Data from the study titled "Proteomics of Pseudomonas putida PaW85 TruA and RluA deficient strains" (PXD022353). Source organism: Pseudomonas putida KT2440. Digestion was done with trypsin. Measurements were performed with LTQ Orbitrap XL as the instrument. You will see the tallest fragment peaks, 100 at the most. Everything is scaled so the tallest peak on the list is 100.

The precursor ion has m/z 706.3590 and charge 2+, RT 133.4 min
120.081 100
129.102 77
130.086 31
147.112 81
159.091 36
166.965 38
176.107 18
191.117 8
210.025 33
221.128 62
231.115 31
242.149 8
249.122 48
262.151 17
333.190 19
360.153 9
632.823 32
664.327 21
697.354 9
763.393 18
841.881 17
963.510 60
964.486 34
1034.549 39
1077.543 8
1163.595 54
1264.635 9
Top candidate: FTEASLVKEMEK, probability 99%
Formula: C62H102N14O21S; Bond coverage: 7 of 11; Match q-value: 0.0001; Species: Pseudomonas putida; Neutral mass: 1410.703 Da; Residues the ladder does not order: S5-L6, K8-E11
Annotation:
- 120.081: imm(F)
- 129.102: y1-18
- 130.086: y1-17
- 147.112: y1
- 221.128: a2
- 231.115: b2-18
- 249.122: b2
- 360.153: b3-18
- 632.823: y11^2+
- 664.327: y5
- 697.354: parent-18^2+
- 763.393: y6
- 963.510: y8
- 1034.549: y9
- 1163.595: y10
- 1264.635: y11